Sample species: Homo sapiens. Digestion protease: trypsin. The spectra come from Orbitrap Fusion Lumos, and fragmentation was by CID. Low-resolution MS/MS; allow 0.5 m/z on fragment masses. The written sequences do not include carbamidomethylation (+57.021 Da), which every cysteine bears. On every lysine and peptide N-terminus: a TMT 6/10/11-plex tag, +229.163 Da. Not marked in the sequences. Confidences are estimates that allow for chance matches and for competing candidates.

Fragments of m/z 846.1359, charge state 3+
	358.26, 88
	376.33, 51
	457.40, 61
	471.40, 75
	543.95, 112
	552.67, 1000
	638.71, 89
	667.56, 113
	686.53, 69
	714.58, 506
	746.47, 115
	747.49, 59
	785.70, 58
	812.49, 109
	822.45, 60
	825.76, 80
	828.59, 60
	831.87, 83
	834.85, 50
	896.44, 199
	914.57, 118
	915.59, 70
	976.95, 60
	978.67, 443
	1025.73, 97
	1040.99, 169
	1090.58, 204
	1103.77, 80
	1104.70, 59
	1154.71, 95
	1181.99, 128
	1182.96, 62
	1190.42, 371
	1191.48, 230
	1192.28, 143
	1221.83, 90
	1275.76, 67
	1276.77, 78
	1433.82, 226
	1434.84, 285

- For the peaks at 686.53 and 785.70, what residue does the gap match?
  Gap 99.17: valine (V), residue mass 99.07.

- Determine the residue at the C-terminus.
  R, that is, arginine.

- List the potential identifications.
  QVGATVEFTVGDKPVNNFR (very high)

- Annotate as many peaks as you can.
  552.67 y7++; 1433.82 b12; 1090.58 y18++; 896.44 b13++ or b7-H2O; 1040.99 y17++; 1181.99 b18++; 914.57 b7; 746.47 y6; 638.71 y9++; 358.26 b1; 1103.77 y7; 915.59 b7 isotope; 686.53 b5; 1275.76 y9; 457.40 b2; 747.49 y6 isotope; 1104.70 y7 isotope; 785.70 b6

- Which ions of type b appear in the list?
  b1, b2, b5, b6, b7, b12 and b18.